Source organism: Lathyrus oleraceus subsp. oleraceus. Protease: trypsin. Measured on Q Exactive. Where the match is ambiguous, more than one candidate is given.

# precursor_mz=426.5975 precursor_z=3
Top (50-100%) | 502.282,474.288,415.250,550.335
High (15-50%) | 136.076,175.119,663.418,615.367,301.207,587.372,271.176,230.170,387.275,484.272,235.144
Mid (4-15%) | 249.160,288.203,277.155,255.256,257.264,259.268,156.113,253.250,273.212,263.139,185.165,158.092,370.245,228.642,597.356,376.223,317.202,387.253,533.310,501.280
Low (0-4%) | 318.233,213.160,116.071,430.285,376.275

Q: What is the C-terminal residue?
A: Arginine [R].

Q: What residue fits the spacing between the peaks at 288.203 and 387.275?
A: A residue mass of 99.068, that of valine (V), matches the observed gap of 99.072.

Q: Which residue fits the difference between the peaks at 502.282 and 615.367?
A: gap=113.085; residue=leucine or isoleucine (L/I); residue mass=113.084

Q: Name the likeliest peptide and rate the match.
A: (tmt)-ANSLLYVIR 99%

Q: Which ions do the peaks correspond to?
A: 175.119 y1, 288.203 y2, 387.275 y3, 550.335 y4, 663.418 y5, 301.207 b1, 415.250 b2, 502.282 b3, 615.367 b4, 158.092 y1-NH3, 271.176 y2-NH3, 370.245 y3-NH3, 533.310 y4-NH3, 484.272 b3-H2O, 597.356 b4-H2O, 273.212 a1, 387.253 a2, 474.288 a3, 587.372 a4, 185.165 int(VI-CO), 213.160 int(VI), 235.144 int(YV-CO), 249.160 int(LY-CO), 263.139 int(YV), 277.155 int(LY), 376.223 int(LYV), 136.076 immonium Y, 230.170 intact tag

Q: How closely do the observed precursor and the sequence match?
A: The theoretical m/z is 426.5975, which gives an error of 0.0 ppm.

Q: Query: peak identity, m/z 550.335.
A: Assignment for m/z 550.335: y4, i.e. the last 4 residues (YVIR), charge 1+.